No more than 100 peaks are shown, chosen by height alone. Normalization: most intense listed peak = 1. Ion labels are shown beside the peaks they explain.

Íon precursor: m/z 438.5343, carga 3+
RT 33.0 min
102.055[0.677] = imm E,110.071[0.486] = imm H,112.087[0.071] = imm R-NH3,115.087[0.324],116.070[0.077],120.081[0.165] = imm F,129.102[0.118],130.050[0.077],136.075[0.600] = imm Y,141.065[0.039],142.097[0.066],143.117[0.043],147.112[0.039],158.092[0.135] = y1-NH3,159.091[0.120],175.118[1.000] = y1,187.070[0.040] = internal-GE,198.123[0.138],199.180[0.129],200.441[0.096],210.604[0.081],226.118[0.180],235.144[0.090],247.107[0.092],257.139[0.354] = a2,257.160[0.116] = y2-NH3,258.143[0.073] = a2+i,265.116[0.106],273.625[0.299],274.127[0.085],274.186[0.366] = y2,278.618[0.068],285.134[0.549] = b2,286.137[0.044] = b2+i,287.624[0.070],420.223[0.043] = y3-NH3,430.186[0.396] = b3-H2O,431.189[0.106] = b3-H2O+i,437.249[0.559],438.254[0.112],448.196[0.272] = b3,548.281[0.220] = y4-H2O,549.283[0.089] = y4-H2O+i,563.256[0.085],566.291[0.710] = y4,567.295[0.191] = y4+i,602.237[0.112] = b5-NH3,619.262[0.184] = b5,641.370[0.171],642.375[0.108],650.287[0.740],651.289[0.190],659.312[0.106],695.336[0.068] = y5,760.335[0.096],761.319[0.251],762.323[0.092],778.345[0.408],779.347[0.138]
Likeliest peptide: HFYNGEEYVR
Estimated probability: 99%
PTMs: none | Elemental formula: C60H80N16O18 | Theoretical neutral mass: 1312.5836 Da | Cleavages seen: 6 of 9 | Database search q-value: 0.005 | Observed mass: 1312.581 Da | Residues the ladder does not order: H1-F2, N4-G5, E7-Y8

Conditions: Organism of origin: Bos taurus. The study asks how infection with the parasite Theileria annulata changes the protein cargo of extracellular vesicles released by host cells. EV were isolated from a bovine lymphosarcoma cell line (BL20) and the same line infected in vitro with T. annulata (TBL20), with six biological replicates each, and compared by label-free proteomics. Sample conditions: strain: TBL20 (BL20 infected with Theileria annulata Hissar); material: extracellular vesicles from culture supernatant; treatment: Theileria annulata infection; time: 12 hours conditioning; medium: RPMI with 20% EV-depleted fetal calf serum; extract: ultracentrifugation EV pellet, tryptic digest. Proteolysis was carried out with trypsin. Acquisition was done on Q Exactive.